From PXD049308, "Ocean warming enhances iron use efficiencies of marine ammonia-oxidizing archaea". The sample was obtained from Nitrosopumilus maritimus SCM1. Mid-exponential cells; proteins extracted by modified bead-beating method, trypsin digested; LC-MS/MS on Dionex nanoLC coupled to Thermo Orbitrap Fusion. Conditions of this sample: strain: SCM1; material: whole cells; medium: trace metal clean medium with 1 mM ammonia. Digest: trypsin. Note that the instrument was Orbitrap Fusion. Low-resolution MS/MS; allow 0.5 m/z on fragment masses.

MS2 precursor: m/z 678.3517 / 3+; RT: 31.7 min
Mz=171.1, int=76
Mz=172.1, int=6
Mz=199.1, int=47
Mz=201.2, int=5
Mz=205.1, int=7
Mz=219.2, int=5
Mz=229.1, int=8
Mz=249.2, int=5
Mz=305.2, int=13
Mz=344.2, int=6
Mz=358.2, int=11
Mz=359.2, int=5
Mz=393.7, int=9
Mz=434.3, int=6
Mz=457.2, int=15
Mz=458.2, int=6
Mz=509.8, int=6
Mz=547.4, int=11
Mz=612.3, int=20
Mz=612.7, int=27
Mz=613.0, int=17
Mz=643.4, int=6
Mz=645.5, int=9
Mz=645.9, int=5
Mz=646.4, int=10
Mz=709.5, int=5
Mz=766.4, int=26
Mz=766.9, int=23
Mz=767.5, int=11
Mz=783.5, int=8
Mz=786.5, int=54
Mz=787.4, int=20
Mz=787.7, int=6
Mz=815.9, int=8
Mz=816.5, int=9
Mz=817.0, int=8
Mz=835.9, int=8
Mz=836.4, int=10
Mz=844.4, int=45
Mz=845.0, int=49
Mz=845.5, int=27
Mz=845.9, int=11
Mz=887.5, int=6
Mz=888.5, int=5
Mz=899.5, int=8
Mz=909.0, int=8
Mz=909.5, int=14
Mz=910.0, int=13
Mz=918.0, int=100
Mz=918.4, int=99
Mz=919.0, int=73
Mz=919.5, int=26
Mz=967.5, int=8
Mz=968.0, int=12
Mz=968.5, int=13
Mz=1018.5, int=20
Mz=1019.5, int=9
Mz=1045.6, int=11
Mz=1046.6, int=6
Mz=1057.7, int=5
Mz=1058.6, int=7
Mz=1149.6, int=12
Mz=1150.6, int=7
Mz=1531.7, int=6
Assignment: VVFGVNDEKFDHVLESAK
Chance of being right: 99%
Other possibilities: n/a
Modifications: none; Formula: C92H141N23O29; Theoretical neutral mass: 2032.0266 Da; Cleavages seen: 12 of 17; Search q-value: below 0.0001; Protein match: pyruvate, phosphate dikinase (Nmar_0951, A9A2D6); Protein's organism: Nitrosopumilus maritimus; Measured neutral mass: 2032.033 Da; Residues whose order the peaks leave open: D7-K9, F10-D11, S16-K18
Interpreted peaks:
171.1,a_2
199.1,b_2
201.2,y_2-NH3
305.2,y_3
434.3,y_4
547.4,y_5
612.7,y_16^3
645.5,y_17^3
646.4,y_6
709.5,y_12^2
766.4,y_13^2 or y_7-NH3
783.5,y_7
815.9,y_14^2
844.4,y_15^2
899.5,b_16-H2O^2
918.0,y_16^2
967.5,y_17^2
1045.6,y_9
1046.6,y_9 M+1
1531.7,y_13